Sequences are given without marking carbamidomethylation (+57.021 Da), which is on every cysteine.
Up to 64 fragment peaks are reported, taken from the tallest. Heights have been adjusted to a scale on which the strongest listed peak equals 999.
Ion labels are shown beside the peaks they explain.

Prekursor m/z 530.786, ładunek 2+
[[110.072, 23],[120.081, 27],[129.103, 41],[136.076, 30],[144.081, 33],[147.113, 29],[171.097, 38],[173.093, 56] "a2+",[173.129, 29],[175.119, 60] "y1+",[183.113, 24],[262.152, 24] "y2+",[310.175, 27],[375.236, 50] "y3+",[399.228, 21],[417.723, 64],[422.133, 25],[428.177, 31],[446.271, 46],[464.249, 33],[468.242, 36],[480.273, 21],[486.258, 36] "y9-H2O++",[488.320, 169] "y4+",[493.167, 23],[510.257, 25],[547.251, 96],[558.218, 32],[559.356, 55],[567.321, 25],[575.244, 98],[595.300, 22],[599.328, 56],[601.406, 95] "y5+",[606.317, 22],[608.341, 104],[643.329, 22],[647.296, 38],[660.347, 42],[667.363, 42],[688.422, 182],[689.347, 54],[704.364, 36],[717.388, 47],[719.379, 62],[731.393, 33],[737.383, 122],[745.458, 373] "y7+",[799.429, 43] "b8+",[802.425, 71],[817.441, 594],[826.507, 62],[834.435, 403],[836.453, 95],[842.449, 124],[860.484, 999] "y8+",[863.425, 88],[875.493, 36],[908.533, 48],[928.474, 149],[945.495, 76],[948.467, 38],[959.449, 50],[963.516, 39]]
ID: AEDGSILLSR
Probability correct: 99%
Runners-up: nothing close
Elemental formula: C44H77N13O17 | Theoretical neutral mass: 1059.5560 Da | Share of listed intensity explained: 34% | Bonds covered: 7 of 9

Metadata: Organisms in this study: Homo sapiens and Toxoplasma gondii RH. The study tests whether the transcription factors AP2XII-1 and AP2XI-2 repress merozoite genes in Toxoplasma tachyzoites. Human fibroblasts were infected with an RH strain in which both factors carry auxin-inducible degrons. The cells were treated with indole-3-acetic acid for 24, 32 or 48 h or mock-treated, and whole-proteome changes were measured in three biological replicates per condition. Infected human fibroblasts were lysed in cell lysis buffer. Proteins were stacked on a NuPAGE gel and digested in-gel with trypsin. NanoLC-MS/MS used a 200 cm µPAC column, a 360-min gradient and a Q Exactive HF. Conditions of this sample: strain: RH AP2XII-1 mAID / AP2XI-2 mAID; material: infected human foreskin fibroblast cells; genotype: AP2XII-1 and AP2XI-2 conditional double knockdown (auxin-inducible degron); treatment: indole-3-acetic acid (AP2 depletion); time: 48 h; medium: DMEM with 10% fetal bovine serum. The protease used was trypsin. The instrument used was Q Exactive HF.